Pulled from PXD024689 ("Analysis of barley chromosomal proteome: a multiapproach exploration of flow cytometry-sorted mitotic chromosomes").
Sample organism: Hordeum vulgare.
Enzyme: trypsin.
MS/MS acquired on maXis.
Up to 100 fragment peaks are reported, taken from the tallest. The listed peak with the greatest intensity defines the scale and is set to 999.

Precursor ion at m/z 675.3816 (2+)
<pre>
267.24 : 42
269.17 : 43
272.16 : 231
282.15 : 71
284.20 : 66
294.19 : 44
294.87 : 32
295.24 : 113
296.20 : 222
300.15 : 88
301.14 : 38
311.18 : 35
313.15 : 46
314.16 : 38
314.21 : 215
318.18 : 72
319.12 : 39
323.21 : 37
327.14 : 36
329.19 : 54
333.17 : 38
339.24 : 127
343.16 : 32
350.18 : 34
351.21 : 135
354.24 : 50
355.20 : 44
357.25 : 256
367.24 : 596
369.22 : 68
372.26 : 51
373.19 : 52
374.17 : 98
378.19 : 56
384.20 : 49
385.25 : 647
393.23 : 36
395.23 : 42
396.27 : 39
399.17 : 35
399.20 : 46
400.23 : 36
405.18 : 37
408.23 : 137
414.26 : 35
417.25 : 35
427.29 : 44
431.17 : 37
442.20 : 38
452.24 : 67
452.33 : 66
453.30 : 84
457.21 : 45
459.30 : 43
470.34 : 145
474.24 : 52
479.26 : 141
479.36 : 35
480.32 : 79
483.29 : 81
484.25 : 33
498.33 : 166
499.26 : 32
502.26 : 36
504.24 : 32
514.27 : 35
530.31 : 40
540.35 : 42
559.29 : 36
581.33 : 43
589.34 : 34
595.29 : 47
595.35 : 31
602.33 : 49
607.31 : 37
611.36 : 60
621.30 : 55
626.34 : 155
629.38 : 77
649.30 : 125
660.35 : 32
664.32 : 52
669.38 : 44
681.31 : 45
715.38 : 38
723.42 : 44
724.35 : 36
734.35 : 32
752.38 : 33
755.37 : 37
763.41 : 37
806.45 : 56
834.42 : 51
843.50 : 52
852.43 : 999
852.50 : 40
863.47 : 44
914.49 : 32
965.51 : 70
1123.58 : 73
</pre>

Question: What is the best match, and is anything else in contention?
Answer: LLSAIPEFAGFGK - 0.99

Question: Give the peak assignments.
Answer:
- 351.21: y3
- 408.23: y4
- 479.26: y5
- 626.34: y6
- 755.37: y7
- 378.19: y7 2+
- 852.43: y8
- 965.51: y9
- 1123.58: y11
- 314.21: b3
- 385.25: b4
- 498.33: b5
- 834.42: y8-H2O
- 296.20: b3-H2O
- 367.24: b4-H2O
- 480.32: b5-H2O
- 357.25: a4
- 470.34: a5
- 272.16: int(LSA)
- 369.22: int(SAIP)
- 649.30: int(PEFAGF)

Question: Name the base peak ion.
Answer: Peak at m/z 852.43, assigned y8: the last 8 residues (PEFAGFGK), charge 1+.

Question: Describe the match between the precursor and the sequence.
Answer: Compared with the calculated m/z (675.3768), the error amounts to +7.1 ppm.